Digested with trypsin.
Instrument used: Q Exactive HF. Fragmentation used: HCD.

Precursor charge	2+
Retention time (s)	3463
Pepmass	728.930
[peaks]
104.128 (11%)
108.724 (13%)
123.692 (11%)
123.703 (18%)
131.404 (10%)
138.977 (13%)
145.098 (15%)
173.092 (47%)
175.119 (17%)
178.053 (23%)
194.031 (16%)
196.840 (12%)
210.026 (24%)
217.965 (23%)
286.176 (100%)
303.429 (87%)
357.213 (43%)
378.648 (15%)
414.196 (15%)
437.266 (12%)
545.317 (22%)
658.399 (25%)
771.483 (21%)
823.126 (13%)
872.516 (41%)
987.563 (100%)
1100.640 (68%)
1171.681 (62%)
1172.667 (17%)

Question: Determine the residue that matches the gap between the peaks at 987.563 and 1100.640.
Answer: Subtraction gives 113.077, which matches the residue mass of leucine or isoleucine (L/I) (113.084).

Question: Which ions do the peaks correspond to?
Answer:
ion	m/z
a2	145.098
b2	173.092
y1	175.119
b3	286.176
b4	357.213
y4	545.317
y5	658.399
y6	771.483
y8	987.563
y9	1100.640
y10	1171.681

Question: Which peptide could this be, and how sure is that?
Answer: TALAIDTIINQKR, probability 99%

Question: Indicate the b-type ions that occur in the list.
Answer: b2, b3 and b4.

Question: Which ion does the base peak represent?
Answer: m/z 987.563, ion y8, the last 8 residues (DTIINQKR), charge 1+.